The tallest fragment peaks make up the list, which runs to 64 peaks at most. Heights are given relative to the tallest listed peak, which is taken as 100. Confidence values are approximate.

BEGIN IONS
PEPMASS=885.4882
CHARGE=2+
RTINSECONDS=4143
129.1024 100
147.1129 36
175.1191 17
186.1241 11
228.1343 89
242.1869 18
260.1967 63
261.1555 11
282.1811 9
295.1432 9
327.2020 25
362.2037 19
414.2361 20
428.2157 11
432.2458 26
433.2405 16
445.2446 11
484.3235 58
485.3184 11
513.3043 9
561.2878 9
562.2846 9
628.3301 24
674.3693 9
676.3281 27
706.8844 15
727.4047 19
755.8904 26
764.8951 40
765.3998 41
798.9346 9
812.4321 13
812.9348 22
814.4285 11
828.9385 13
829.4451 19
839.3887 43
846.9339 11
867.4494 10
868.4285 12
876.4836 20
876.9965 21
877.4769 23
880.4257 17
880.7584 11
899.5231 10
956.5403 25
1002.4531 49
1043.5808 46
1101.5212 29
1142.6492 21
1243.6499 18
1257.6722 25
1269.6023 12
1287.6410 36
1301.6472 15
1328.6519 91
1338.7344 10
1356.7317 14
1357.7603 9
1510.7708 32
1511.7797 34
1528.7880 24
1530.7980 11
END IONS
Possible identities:
1) LKGDVDVSGPKLEGDIK [99%]
Modified residues: none; Elemental formula: C77H132N20O27; Calculated monoisotopic mass: 1768.9571 Da; Backbone bonds with an ion: 13 of 16
Fragment ions: 129.1024 is y1-H2O | 147.1129 is y1 | 242.1869 is b2 | 260.1967 is y2 | 282.1811 is b3-NH3 | 414.2361 is b4 | 432.2458 is y4 | 513.3043 is b5 | 561.2878 is y5 | 628.3301 is b6 | 674.3693 is y6 | 727.4047 is b7 | 755.8904 is b15 2+ | 764.8951 is y15 2+ | 765.3998 is y15 2+ isotope | 812.4321 is b16 2+ | 812.9348 is b16 2+ isotope | 814.4285 is b8 | 828.9385 is y16 2+ | 829.4451 is y16 2+ isotope | 876.4836 is parent-H2O 2+ | 899.5231 is y8 | 956.5403 is y9 | 1043.5808 is y10 | 1142.6492 is y11 | 1257.6722 is y12 | 1338.7344 is b13 | 1356.7317 is y13 | 1510.7708 is b15 | 1511.7797 is y15-NH3 | 1528.7880 is y15

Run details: Species listed for the study: Homo sapiens and Mus musculus. Cleaved with trypsin. MS used: Q Exactive.